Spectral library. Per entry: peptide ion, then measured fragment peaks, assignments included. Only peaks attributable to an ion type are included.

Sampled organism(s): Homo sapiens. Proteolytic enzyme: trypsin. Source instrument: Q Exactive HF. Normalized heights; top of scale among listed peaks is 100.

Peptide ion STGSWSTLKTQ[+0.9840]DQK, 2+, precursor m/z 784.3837
<pre>
1049.537, 100 "b_10"
258.143, 66 "y_2-NH3"
275.171, 60 "y_2"
1293.587, 54 "b_12"
257.161, 48 "y_2-H2O"
620.288, 43 "y_5"
748.386, 40 "y_6"
1235.635, 39 "y_10"
962.519, 38 "y_8"
147.113, 37 "y_1"
129.102, 36 "y_1-H2O"
861.474, 34 "y_7"
159.092, 34 "Imm-W"
189.087, 28 "b_2"
501.212, 28 "b_5-H2O"
333.141, 27 "b_4"
775.383, 25 "precursor-H2O^2"
228.098, 23 "b_3-H2O"
130.086, 13 "y_1-NH3"
315.131, 13 "b_4-H2O"
161.092, 12 "a_2"
1031.531, 12 "b_10-H2O"
390.200, 11 "y_3"
661.832, 11 "y_11^2"
740.869, 10 "y_13^2"
1379.673, 10 "y_12"
690.341, 8 "y_12^2"
519.235, 7 "y_4"
</pre>
ID confidence: 0.98

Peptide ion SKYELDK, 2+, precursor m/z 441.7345
<pre>
129.102, 100 "y_1-H2O"
667.329, 26 "y_5"
216.134, 15 "b_2"
84.081, 15 "Imm-K-NH3"
147.113, 13 "y_1"
375.224, 11 "y_3"
262.140, 10 "y_2"
293.112, 9 "int YE"
130.086, 8 "y_1-NH3"
504.267, 7 "y_4"
86.097, 6 "Imm-L/I"
198.123, 5 "b_2-H2O"
398.215, 4 "y_6^2"
136.076, 4 "Imm-Y"
379.198, 3 "b_3"
521.222, 3 "int YELD"
199.107, 3 "b_2-NH3"
361.188, 2 "b_3-H2O"
244.128, 2 "y_2-H2O"
389.700, 2 "y_6-NH3^2"
433.221, 2 "precursor-NH3^2"
265.119, 2 "int YE-CO"
432.728, 2 "precursor-H2O^2"
508.240, 2 "b_4"
</pre>
ID confidence: 0.99